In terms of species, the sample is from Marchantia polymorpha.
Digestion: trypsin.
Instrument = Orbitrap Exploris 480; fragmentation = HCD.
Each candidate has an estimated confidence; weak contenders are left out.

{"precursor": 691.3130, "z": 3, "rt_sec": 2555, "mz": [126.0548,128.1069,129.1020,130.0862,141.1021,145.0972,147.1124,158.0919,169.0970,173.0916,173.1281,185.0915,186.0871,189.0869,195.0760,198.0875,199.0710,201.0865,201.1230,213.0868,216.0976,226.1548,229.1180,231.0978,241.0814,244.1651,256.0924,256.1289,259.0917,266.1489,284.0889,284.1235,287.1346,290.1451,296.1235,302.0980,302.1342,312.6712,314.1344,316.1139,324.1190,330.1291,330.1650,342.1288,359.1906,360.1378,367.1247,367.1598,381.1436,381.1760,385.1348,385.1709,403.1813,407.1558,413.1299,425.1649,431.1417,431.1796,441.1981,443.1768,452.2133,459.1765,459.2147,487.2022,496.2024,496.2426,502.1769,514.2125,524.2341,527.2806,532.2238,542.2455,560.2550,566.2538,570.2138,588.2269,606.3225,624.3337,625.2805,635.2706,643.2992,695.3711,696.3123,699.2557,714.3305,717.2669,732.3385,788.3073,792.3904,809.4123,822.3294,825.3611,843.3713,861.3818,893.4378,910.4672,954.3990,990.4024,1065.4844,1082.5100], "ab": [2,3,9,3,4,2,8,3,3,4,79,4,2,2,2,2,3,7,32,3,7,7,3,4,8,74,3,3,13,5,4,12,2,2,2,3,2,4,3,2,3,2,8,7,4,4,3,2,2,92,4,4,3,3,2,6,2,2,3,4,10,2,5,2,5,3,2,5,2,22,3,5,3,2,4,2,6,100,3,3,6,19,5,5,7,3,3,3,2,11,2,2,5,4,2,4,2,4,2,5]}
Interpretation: TVEETTAEEGDTNAPPADPK
Confidence: 99%
Modified residues: none
Formula: C85H134N22O38
Monoisotopic mass: 2070.9229 Da
Share of listed intensity explained: 82%
Bond coverage: 14 of 19
Protein match: Uncharacterized protein (AXG93_2508s1210, A0A176WDG1)
Location: 303-322
Organism: Marchantia polymorpha
Neutral mass: 2070.917 Da
Assigned peaks: y6 = 624.3337; internal-PPAD = 381.1760; a2 = 173.1281; y2 = 244.1651; b2 = 201.1230; y5 = 527.2806; y7 = 695.3711; internal-EE = 259.0917; internal-PAD = 284.1235; y8 = 809.4123; y1-H2O = 129.1020; y1 = 147.1124; internal-EE-H2O = 241.0814; b3 = 330.1650; internal-EET-H2O = 342.1288; y2-H2O = 226.1548; internal-TN = 216.0976; b7-H2O = 714.3305; internal-AE = 201.0865; y6-H2O = 606.3225; internal-APP = 266.1489; b8-H2O = 843.3713; b5-H2O = 542.2455; y11 = 1082.5100; y3 = 359.1906; internal-DP-CO = 185.0915; internal-EET = 360.1378; internal-ET = 231.0978; internal-TA = 173.0916; internal-EGD-H2O = 284.0889; b8 = 861.3818; y9 = 910.4672; internal-AP-CO = 141.1021; y6++ = 312.6712; internal-AP = 169.0970; internal-ETTA = 403.1813; internal-DP = 213.0868; b7 = 732.3385; internal-EGD = 302.0980; b5 = 560.2550; internal-VE = 229.1180; b4-H2O = 441.1981; internal-NA-CO = 158.0919; y1-NH3 = 130.0862; internal-AEE = 330.1291; internal-TNA = 287.1346; internal-NA = 186.0871; internal-TAE = 302.1342; internal-TAEE = 431.1796; internal-EEG = 316.1139; y9-NH3 = 893.4378; internal-TN-H2O = 198.0875; internal-TA-CO = 145.0972; internal-EEGD = 431.1417; y11-NH3 = 1065.4844; y8-NH3 = 792.3904